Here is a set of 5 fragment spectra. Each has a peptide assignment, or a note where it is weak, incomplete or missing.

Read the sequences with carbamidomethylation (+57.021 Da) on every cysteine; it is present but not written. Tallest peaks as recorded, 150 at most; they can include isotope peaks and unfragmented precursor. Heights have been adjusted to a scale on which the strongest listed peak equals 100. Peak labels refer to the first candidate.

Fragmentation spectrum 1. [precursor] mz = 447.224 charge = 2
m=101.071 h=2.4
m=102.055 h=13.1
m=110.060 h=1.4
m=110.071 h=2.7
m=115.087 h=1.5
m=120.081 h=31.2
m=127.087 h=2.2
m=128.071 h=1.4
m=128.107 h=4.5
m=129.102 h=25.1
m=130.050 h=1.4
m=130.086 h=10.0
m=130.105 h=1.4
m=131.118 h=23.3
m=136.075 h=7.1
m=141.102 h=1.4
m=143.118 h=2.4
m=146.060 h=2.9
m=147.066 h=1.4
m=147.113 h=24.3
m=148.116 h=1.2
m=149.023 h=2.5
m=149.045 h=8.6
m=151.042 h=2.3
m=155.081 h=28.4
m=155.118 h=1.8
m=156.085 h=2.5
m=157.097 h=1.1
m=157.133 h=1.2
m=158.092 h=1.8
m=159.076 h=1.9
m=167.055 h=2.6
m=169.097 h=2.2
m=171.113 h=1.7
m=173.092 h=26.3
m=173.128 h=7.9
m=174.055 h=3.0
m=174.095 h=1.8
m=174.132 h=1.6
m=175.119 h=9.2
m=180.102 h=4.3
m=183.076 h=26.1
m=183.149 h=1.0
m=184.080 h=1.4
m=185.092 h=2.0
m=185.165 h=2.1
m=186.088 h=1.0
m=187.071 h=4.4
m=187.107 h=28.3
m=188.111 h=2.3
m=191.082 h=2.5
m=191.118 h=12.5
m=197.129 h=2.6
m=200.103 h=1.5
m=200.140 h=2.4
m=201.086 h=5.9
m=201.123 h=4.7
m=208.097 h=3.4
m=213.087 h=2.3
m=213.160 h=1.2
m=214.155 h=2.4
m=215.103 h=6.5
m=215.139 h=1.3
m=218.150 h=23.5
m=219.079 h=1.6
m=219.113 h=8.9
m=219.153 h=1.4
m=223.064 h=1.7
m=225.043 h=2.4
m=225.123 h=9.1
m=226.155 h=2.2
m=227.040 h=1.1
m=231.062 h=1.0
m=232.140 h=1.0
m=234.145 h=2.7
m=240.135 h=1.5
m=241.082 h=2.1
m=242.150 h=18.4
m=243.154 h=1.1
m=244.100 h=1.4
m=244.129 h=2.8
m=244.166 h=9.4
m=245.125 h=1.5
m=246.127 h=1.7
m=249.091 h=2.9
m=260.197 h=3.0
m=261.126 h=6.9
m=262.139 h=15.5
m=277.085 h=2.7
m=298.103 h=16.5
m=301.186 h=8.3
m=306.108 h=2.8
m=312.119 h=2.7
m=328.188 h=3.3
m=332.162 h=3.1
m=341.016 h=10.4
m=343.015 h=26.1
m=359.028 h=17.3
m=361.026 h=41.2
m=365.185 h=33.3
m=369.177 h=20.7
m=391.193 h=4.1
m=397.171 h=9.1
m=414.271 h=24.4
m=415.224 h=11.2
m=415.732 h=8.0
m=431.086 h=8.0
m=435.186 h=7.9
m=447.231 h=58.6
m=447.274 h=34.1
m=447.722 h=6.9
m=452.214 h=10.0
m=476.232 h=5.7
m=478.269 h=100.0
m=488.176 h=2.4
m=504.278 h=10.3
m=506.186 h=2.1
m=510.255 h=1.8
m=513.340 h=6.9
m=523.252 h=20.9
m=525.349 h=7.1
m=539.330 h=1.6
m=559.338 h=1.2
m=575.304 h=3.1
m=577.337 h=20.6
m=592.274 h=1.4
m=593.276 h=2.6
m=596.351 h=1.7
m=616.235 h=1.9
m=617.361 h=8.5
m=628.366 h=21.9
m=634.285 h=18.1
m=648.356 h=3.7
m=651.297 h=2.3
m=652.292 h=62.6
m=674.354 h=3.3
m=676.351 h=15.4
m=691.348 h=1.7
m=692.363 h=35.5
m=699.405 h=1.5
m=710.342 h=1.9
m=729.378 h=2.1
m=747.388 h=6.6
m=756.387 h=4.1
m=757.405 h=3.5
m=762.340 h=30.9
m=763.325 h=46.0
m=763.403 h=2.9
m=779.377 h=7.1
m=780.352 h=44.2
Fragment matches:
147.113: y1
218.150: y2
365.185: y3
478.269: y4
577.337: y5
692.363: y6
763.403: y7
201.086: b2
129.102: y1-18
130.086: y1-17
200.140: y2-18
201.123: y2-17
301.186: y3-64
414.271: y4-64
513.340: y5-64
628.366: y6-64
674.354: y6-18
699.405: y7-64
183.076: b2-18
298.103: b3-18
397.171: b4-18
510.255: b5-18
102.055: a1
173.092: a2
328.188: DVL internal
332.162: LM[Oxidation]A internal
130.105: y1-18 isotope
148.116: y1 isotope
174.095: a2 isotope
184.080: b2-18 isotope
219.153: y2 isotope
Best hit: EADVLM[Oxidation]AK as its M+1 isotope, 90%
Elemental formula: C37H65N9O14S
Stretches of unproven order: none

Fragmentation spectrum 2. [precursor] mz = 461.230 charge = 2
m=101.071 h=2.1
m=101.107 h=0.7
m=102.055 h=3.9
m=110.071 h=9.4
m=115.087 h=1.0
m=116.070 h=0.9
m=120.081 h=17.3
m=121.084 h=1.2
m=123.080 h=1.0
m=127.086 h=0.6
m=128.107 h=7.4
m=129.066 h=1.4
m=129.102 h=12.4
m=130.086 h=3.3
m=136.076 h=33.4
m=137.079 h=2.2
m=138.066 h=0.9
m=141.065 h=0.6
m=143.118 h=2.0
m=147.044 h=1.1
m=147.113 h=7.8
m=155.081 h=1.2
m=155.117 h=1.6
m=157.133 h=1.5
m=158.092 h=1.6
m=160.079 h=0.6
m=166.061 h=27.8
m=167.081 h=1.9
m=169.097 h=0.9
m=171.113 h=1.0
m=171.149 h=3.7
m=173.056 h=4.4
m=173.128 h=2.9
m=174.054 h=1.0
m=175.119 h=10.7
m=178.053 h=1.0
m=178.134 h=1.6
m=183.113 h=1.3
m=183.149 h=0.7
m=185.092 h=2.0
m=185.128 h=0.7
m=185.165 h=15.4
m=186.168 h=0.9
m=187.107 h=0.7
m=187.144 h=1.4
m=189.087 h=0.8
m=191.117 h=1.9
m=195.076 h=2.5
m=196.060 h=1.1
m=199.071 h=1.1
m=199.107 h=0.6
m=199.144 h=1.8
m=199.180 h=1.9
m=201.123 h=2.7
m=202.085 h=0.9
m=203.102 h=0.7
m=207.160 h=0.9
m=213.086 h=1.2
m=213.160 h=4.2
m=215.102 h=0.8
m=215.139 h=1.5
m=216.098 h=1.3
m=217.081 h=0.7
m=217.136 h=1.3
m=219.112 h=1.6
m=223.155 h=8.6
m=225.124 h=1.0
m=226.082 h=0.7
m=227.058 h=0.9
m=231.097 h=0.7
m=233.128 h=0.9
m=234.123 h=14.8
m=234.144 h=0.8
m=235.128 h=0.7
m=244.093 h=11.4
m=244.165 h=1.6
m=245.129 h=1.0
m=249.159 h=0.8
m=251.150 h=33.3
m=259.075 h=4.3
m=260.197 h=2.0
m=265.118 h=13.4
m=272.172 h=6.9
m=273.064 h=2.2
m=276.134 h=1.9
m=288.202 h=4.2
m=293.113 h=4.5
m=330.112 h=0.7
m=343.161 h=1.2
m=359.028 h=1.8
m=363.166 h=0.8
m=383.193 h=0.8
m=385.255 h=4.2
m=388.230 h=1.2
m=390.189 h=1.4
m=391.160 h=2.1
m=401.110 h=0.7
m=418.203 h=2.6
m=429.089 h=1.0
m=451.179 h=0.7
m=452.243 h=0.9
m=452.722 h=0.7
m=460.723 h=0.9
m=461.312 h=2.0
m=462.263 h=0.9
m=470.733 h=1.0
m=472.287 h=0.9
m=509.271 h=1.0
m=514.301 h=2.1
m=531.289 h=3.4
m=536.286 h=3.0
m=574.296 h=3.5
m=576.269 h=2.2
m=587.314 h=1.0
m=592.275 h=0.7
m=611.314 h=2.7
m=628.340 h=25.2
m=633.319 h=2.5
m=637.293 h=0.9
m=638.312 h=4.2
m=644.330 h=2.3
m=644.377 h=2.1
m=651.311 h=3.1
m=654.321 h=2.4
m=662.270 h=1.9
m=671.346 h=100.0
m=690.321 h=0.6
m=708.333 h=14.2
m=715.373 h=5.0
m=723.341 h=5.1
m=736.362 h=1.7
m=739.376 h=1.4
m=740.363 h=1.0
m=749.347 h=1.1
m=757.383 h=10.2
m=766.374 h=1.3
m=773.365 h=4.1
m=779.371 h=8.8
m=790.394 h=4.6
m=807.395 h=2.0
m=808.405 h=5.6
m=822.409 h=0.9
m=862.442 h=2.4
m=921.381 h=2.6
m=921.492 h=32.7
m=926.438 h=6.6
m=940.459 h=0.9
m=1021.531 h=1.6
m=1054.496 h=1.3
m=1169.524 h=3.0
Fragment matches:
175.119: y1
272.172: y2
385.255: y3
514.301: y4
628.340: y5
757.383: y6
293.113: b2
158.092: y1-17
611.314: y5-17
739.376: y6-18
740.363: y6-17
265.118: a2
460.723: precursor^2+
102.055: immonium E
136.076: immonium Y
137.079: immonium Y isotope
Best hit: YENELPR as its M+1 isotope, 98%
Elemental formula: C40H61N11O14
Stretches of unproven order: none

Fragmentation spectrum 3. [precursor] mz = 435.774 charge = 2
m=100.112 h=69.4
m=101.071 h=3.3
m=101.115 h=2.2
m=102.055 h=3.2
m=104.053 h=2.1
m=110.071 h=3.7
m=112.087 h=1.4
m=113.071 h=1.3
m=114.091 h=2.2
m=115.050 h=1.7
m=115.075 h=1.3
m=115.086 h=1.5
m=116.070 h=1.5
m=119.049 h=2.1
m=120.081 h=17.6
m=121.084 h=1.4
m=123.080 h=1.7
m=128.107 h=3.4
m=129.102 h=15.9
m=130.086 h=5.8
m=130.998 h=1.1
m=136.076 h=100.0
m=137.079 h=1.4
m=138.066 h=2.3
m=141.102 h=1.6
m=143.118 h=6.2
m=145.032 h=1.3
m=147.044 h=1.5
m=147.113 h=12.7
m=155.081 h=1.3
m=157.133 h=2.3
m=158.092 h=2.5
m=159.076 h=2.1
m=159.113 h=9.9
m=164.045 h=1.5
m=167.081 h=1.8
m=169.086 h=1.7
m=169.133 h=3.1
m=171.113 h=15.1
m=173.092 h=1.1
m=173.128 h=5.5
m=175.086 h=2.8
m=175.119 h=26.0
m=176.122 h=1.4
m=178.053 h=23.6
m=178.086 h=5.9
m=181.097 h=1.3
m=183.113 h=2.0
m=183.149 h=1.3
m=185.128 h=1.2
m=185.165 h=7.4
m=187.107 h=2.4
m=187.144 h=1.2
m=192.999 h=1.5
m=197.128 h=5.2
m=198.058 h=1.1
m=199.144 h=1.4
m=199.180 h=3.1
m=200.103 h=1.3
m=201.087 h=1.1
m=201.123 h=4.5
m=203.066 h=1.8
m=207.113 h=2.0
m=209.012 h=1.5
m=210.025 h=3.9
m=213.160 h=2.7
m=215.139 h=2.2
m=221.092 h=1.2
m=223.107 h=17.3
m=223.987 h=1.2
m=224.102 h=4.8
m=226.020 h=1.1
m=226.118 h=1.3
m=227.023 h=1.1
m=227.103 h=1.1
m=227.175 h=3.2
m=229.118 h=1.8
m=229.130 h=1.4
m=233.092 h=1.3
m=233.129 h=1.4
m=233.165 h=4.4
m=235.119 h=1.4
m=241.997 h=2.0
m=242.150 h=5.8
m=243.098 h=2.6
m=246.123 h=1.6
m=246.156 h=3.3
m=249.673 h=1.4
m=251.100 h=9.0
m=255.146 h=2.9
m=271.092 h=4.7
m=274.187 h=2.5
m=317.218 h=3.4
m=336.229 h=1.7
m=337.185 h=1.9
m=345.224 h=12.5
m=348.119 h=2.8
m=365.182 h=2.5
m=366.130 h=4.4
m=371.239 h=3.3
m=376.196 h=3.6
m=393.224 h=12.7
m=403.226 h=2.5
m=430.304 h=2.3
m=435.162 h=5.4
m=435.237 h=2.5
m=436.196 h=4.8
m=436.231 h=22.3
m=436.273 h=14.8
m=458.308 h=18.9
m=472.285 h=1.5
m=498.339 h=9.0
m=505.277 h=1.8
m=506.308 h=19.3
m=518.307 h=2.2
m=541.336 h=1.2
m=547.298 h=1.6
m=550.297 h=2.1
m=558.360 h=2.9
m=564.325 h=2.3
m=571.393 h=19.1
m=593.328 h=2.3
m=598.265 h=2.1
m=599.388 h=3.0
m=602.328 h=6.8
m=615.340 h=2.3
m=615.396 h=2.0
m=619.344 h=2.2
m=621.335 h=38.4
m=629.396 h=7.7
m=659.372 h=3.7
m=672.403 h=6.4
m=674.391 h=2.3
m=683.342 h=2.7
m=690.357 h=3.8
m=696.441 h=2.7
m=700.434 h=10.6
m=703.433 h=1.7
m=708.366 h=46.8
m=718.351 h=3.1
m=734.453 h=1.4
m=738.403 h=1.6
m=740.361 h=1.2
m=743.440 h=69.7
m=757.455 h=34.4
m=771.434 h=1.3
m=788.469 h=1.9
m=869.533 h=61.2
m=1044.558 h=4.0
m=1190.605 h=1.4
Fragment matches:
147.113: y1
317.218: y3
430.304: y4
558.360: y5
629.396: y6
700.434: y7
757.455: y8
171.113: b2
242.150: b3
129.102: y1-18
130.086: y1-17
541.336: y5-17
143.118: a2
101.071: immonium Q
Best hit: LGAAQLGLK, 90%
Elemental formula: C39H71N11O11
Stretches of unproven order: G7-L8

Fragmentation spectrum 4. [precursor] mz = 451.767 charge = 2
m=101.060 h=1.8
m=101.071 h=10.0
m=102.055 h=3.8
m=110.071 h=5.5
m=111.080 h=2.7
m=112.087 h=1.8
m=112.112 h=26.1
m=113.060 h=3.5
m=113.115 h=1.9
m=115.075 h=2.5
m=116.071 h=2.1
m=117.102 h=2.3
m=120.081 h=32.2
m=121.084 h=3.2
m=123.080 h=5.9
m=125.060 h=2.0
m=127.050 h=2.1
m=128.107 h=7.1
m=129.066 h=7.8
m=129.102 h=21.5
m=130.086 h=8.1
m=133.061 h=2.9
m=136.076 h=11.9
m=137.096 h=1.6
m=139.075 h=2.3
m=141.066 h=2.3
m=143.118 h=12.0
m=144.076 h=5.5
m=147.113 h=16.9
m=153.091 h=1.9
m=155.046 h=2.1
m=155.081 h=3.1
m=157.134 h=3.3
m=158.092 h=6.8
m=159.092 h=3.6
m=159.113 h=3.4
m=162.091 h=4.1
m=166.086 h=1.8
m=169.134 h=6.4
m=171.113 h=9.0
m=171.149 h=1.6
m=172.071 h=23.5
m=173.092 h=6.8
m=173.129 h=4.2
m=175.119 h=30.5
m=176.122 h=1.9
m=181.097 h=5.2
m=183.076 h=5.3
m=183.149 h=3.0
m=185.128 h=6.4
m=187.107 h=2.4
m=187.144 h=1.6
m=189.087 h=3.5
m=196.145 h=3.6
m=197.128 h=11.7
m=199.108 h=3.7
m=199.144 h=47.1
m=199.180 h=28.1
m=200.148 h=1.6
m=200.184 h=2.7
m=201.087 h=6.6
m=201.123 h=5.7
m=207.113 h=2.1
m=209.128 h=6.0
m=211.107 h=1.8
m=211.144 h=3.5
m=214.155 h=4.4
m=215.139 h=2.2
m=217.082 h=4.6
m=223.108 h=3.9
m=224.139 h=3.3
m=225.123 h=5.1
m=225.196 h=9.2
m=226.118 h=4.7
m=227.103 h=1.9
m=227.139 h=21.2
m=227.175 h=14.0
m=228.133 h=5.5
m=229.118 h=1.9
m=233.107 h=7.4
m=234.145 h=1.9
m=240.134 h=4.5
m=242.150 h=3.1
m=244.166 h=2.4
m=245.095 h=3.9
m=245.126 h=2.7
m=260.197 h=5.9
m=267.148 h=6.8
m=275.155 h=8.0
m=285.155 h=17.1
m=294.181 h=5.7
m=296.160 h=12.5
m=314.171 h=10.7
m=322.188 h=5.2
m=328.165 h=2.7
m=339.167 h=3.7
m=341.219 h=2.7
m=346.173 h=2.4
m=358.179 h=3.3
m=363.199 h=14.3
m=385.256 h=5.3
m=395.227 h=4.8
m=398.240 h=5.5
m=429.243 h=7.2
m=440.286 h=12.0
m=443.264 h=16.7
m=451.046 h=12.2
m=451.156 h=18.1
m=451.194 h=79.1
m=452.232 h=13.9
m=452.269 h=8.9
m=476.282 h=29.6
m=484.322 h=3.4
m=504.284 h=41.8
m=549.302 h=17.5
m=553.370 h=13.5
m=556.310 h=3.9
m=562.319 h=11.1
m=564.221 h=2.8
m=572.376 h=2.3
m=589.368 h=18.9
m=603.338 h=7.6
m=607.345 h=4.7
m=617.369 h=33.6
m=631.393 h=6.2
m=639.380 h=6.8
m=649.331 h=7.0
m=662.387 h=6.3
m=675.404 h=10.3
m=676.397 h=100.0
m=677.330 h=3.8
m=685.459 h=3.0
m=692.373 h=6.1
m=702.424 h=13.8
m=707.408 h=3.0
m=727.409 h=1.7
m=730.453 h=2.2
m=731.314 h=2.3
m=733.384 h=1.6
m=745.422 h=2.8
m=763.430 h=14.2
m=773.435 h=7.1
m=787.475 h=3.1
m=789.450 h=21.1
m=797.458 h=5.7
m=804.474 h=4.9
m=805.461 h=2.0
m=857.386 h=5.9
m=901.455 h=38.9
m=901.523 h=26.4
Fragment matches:
147.113: y1
260.197: y2
504.284: y4
617.369: y5
730.453: y6
787.475: y7
172.071: b2
285.155: b3
398.240: b4
129.102: y1-18
130.086: y1-17
440.286: y4-64
553.370: y5-64
155.046: b2-17
267.148: b3-18
144.076: a2
901.523: precursor
Best hit: NGILPM[Oxidation]LK as its M+1 isotope, 70%

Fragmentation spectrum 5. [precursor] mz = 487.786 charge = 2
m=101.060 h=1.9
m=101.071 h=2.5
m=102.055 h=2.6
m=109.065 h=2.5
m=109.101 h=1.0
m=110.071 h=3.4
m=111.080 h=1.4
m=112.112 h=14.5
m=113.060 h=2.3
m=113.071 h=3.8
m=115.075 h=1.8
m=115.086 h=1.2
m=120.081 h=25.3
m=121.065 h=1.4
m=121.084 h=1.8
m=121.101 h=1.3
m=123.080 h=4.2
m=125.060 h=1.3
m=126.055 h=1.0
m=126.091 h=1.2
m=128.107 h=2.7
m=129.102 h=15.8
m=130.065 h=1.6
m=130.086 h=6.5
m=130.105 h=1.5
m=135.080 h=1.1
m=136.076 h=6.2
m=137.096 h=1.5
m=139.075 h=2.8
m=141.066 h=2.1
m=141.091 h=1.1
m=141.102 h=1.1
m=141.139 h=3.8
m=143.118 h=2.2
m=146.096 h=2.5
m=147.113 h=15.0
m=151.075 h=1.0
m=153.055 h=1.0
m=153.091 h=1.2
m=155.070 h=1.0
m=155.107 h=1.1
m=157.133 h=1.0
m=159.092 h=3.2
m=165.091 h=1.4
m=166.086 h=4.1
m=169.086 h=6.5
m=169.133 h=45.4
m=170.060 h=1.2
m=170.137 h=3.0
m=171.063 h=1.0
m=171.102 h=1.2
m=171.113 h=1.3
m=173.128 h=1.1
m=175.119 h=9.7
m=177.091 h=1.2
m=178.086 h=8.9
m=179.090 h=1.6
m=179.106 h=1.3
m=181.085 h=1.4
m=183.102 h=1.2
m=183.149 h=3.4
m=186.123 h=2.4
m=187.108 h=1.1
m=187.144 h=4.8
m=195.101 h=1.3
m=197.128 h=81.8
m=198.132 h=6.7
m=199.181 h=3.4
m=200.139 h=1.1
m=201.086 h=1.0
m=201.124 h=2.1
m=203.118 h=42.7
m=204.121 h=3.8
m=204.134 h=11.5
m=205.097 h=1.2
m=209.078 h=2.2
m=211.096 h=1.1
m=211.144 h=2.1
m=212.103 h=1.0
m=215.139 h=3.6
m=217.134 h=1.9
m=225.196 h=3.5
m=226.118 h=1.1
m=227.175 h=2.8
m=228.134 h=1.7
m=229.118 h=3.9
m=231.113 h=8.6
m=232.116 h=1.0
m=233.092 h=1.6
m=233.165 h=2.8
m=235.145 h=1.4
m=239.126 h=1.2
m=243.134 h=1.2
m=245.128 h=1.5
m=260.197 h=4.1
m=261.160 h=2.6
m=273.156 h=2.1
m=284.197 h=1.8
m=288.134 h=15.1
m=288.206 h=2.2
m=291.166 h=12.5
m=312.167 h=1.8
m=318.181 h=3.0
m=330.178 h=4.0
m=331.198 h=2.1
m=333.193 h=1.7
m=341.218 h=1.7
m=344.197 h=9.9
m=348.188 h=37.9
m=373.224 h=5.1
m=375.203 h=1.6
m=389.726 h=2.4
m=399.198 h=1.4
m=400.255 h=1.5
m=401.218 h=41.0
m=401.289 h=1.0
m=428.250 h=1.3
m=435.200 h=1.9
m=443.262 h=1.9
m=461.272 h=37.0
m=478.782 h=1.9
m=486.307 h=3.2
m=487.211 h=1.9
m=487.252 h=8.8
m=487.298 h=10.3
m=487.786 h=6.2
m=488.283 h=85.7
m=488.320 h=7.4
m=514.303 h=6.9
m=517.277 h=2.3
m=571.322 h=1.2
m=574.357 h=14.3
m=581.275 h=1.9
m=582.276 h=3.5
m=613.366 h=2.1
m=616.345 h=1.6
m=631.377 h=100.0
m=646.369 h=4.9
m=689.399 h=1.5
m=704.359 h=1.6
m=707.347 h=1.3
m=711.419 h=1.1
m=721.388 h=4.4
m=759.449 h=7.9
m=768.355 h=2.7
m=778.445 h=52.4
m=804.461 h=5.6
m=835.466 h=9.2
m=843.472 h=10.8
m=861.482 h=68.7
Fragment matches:
147.113: y1
204.134: y2
291.166: y3
348.188: y4
461.272: y5
574.357: y6
631.377: y7
778.445: y8
389.726: y8^2+
835.466: y9
197.128: b2
344.197: b3
401.218: b4
514.303: b5
129.102: y1-18
130.086: y1-17
186.123: y2-18
187.108: y2-17
273.156: y3-18
330.178: y4-18
443.262: y5-18
613.366: y7-18
112.112: a1
169.133: a2
373.224: a4
486.307: a5
478.782: precursor-18^2+
487.786: precursor^2+
143.118: GL-28 internal
171.113: GL internal
199.181: LL-28 internal
205.097: GF internal
227.175: LL internal
284.197: GLL internal
318.181: FGL internal
341.218: GLLG internal
375.203: GFGL internal
120.081: immonium F
121.084: immonium F isotope
130.105: y1-18 isotope
170.137: a2 isotope
198.132: b2 isotope
Best hit: [Delta:H(2)C(2)]-LGFGLLGSGK, 80%

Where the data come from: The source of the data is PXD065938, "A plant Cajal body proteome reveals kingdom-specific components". Species of origin: Nicotiana benthamiana. Proteins were cut into peptides with trypsin. The peak lists were processed by MaxQuant, which moves fragments of known charge to their 1+ m/z.